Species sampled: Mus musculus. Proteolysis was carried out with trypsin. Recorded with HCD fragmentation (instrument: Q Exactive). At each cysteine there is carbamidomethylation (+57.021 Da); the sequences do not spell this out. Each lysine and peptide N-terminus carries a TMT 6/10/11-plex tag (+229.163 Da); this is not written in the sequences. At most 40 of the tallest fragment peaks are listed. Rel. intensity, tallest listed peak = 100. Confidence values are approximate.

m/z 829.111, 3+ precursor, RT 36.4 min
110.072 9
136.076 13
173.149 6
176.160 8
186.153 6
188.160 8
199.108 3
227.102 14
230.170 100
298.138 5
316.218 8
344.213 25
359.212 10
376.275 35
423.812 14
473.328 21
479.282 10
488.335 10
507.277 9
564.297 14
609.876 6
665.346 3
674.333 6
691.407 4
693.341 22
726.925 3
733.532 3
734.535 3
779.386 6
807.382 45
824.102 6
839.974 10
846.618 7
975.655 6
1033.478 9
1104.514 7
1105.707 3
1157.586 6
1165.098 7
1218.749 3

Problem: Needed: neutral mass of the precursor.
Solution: 2484.311 Da, calculated as (m/z − 1.00728) × 3.

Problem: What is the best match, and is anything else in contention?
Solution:
#1 NYGENPEAYNEELKK, 99%

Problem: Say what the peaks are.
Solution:
376.275,y1
733.532,y2
846.618,y3
423.812,y3++
975.655,y4
488.335,y4++
1218.749,y6
609.876,y6++
691.407,y7++
726.925,y8++
839.974,y10++
344.213,b1
507.277,b2
564.297,b3
693.341,b4
807.382,b5
1033.478,b7
1104.514,b8
316.218,a1
479.282,a2
665.346,a4
779.386,a5
199.108,internal PE-CO
227.102,internal PE
298.138,internal PEA
136.076,Y immonium
230.170,whole tag

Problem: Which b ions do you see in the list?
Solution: b1, b2, b3, b4, b5, b7 and b8.

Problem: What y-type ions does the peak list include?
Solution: y1, y2, y3, y4, y6, y7, y8 and y10.

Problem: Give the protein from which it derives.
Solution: Tyrosine-protein phosphatase non-receptor type 23 (Ptpn23, Q6PB44), residues 33 to 47.

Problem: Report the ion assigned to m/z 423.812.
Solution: m/z 423.812 represents y3++, namely the last 3 residues (LKK), charge 2+.